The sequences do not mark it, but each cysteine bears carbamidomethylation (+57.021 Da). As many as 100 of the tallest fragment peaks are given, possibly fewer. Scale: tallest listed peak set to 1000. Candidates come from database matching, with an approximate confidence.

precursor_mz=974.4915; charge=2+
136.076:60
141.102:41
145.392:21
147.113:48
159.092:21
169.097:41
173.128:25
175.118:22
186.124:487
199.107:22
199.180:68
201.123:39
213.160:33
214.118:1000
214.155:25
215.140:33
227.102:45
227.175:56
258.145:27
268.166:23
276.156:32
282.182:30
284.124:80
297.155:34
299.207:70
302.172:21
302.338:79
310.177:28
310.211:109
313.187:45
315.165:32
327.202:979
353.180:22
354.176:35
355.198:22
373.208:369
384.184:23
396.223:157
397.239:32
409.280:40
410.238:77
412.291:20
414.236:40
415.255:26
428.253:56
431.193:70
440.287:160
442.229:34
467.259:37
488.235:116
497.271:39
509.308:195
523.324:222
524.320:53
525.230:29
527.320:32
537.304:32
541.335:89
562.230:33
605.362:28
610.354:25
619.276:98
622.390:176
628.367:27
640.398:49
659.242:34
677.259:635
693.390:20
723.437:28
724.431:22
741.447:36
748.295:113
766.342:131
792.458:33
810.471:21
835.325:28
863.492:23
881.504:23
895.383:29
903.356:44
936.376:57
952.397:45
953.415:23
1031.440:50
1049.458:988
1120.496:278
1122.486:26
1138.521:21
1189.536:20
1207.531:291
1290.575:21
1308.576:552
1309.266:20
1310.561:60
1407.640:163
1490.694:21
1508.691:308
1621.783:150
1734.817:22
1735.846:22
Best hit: NVIITVTSAPGEFMDPEK
Certainty: 0.85
Next best: NVILTVTSAPGEFMDPEK, probability 0.15
Modifications: none | Error: +1.3 ppm | Explained intensity: 80% | Bond coverage: 16 of 17 | Residues the ladder does not order: N1-V2
Annotation, taking the likeliest candidate: 147.113 = y_1, 276.156 = y_2, 373.208 = y_3, 488.235 = y_4, 619.276 = y_5, 766.342 = y_6, 895.383 = y_7, 952.397 = y_8, 1049.458 = y_9, 525.230 = y_9(2+), 1120.496 = y_10, 1207.531 = y_11, 1308.576 = y_12, 1407.640 = y_13, 1508.691 = y_14, 1621.783 = y_15, 214.118 = b_2, 327.202 = b_3, 440.287 = b_4, 541.335 = b_5, 640.398 = b_6, 741.447 = b_7, 258.145 = y_2-18, 355.198 = y_3-18, 1031.440 = y_9-18, 1290.575 = y_12-18, 1490.694 = y_14-18, 310.177 = b_3-17, 523.324 = b_5-18, 622.390 = b_6-18, 723.437 = b_7-18, 724.431 = b_7-17, 810.471 = b_8-18, 881.504 = b_9-18, 186.124 = a_2, 299.207 = a_3, 412.291 = a_4, 141.102 = int(AP-28), 169.097 = int(AP), 173.128 = int(TV-28), 199.107 = int(PE-28), 199.180 = int(II-28), 201.123 = int(TV), 213.160 = int(VI), 215.140 = int(IT), 227.102 = int(PE), 227.175 = int(II), 284.124 = int(PGE), 302.172 = int(TVT), 415.255 = int(ITVT), 431.193 = int(PGEF), 562.230 = int(PGEFM), 677.259 = int(PGEFMD)

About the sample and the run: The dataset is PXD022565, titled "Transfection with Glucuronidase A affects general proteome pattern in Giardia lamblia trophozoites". Organism: Giardia duodenalis assemblage B. The sample: strain: WBC6; material: trophozoites; genotype: wild type (untransfected); medium: modified TYI-S-33. The proteins were cleaved with trypsin. Spectra were acquired by HCD fragmentation; the instrument was Q Exactive HF.